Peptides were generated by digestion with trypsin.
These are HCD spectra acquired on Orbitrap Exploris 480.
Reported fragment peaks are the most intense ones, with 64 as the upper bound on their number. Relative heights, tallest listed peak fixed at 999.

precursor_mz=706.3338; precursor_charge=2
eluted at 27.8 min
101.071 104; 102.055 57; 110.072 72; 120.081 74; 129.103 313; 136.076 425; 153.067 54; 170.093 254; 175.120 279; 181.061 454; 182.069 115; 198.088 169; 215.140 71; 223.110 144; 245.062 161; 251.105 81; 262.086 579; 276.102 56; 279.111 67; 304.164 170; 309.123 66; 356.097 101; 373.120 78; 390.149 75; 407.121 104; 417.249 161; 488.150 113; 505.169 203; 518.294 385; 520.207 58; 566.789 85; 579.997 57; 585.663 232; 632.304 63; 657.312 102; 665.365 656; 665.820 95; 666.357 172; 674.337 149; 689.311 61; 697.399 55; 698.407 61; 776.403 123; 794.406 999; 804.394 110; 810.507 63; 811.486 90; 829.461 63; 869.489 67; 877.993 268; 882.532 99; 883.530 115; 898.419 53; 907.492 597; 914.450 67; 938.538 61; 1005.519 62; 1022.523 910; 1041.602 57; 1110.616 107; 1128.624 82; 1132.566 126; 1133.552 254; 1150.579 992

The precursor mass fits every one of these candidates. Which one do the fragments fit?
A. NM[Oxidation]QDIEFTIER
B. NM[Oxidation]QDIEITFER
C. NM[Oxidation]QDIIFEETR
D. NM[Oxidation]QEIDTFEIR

Option A, NM[Oxidation]QDIEFTIER. Per candidate, the matched b and y ions number 12 for A, 10 for B, 8 for C and 7 for D.

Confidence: 99%
Fragment assignments: 794.406 [y(6)] | 1150.579 [y(9)] | 1022.523 [y(8)] | 665.365 [y(5)] | 907.492 [y(7)] | 262.086 [b(2)] | 518.294 [y(4)] | 175.120 [y(1)] | 1133.552 [y(9)-NH3] | 505.169 [b(4)] | 304.164 [y(2)] | 198.088 [b(2)-CH4SO] | 245.062 [b(2)-NH3] | 417.249 [y(3)] | 674.337 [precursor-CH4SO++] | 1132.566 [y(9)-H2O] | 776.403 [y(6)-H2O] | 488.150 [b(4)-NH3] | 101.071 [imm Q] | 566.789 [y(9)-H2O++] | 373.120 [b(3)-NH3] | 390.149 [b(3)] | 120.081 [imm F] | 215.140 [int. TI] | 102.055 [imm E] | 276.102 [int. M[Oxidation]Q]